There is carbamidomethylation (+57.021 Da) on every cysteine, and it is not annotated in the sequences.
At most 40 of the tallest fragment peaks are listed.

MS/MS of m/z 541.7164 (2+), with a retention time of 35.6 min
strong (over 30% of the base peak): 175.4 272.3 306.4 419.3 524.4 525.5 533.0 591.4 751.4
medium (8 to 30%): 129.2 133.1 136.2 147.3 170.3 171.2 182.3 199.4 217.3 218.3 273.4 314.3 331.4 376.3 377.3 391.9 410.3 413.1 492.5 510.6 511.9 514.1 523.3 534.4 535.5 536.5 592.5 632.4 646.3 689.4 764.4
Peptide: ESDCGDIMR
Confidence: almost certain
Not ruled out: none found
Elemental formula: C40H67N13O18S2 | Precursor mass error: +1.3 ppm | Intensity explained: 42% | Bonds covered: 7 of 8 | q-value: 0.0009 | Protein match: Thialysine N-epsilon-acetyltransferase (Sat2, Q6P8J2) | Location: 11-19
Fragment matches: 175.4 y1, 306.4 y2, 419.3 y3, 534.4 y4, 591.4 y5, 751.4 y6, 376.3 y6++, 217.3 b2, 314.3 b3-H2O, 646.3 b6-H2O, 533.0 precursor-H2O++, 592.5 y5 isotope

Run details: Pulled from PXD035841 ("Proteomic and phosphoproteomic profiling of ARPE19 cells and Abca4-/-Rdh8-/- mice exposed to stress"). The study covers Homo sapiens and Mus musculus. The sample: genotype: Abca4-/-Rdh8-/- double knockout; material: retina. Enzyme: trypsin. Acquired on Orbitrap Fusion Lumos with HCD. The fragment scans are low resolution (about ±0.5 m/z).